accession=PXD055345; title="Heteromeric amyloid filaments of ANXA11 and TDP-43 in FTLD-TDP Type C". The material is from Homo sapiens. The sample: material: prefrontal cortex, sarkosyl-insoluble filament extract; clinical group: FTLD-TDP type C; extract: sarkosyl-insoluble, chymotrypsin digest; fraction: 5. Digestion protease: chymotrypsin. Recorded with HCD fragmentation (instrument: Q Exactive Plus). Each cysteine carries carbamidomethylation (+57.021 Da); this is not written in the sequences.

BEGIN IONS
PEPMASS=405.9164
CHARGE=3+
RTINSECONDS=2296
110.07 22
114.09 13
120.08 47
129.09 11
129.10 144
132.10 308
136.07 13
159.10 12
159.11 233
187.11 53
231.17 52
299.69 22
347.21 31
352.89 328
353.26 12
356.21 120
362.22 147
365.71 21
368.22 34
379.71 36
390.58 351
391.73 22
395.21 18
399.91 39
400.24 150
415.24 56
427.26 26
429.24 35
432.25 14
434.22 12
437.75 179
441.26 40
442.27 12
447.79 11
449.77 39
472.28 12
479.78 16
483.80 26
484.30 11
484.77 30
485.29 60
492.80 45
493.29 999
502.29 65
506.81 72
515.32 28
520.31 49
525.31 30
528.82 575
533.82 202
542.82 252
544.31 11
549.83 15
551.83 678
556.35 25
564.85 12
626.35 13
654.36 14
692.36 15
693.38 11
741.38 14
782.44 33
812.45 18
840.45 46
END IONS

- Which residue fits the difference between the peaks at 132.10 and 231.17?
  The match is valine (V): gap 99.07, residue mass 99.07.

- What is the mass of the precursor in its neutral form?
  Mass (neutral) 1214.727 Da, computed as (m/z − 1.00728) × 3.

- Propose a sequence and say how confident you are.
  {"SVVRRCVKVL": "confident, 99%"}

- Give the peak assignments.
  y1-18 = 114.09, y1 = 132.10, a2 = 159.11, b2 = 187.11, y2 = 231.17, b5^2+ = 299.69, b6^2+ = 379.71, precursor-18^3+ = 399.91, precursor-17^3+ = 400.24, b7^2+ = 429.24, b4 = 442.27, b8-17^2+ = 484.77, b8^2+ = 493.29, y8-17^2+ = 506.81, y8^2+ = 515.32, b9-18^2+ = 533.82, b9^2+ = 542.82, y9-17^2+ = 556.35, y9^2+ = 564.85, b6-17 = 741.38, b7-17 = 840.45

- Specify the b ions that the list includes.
  b2, b4, b5, b6, b7, b8 and b9.

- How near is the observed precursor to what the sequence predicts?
  By calculation the m/z is 405.9167, which means an error of -0.6 ppm.